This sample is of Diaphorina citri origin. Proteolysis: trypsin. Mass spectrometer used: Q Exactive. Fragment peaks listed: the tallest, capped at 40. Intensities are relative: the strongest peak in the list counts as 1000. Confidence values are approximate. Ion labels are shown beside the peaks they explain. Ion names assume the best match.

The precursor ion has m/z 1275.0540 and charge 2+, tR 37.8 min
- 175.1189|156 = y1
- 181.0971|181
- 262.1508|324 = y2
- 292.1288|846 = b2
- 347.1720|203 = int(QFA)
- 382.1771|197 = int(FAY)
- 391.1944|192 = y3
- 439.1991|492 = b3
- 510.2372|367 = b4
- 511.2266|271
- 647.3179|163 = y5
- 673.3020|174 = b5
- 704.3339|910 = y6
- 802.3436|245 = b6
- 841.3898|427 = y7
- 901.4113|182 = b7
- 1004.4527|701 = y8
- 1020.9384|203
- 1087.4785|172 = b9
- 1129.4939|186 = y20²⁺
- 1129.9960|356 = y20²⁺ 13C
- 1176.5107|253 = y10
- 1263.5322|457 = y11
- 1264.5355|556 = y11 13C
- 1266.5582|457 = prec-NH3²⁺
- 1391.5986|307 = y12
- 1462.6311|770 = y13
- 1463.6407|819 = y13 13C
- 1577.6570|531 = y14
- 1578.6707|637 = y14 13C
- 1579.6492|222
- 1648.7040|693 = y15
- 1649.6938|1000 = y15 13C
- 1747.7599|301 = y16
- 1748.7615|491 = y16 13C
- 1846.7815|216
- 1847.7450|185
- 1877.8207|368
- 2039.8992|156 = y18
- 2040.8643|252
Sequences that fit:
1. YQFAYEVADAQSGDYHGQQESR - very strong
Mods: none
Chemical formula: C110H153N31O40
Monoisotopic mass: 2548.0891 Da
Error: +1.7 ppm
Intensity explained: 88%
Cleavages seen: 18 of 21
Protein match: Larval cuticle protein A2B-like (LOC103516677, A0A1S3DFD7)
Taxon: Diaphorina citri
Observed mass: 2548.093 Da
Residues whose order the peaks leave open: Y1-Q2, G13-D14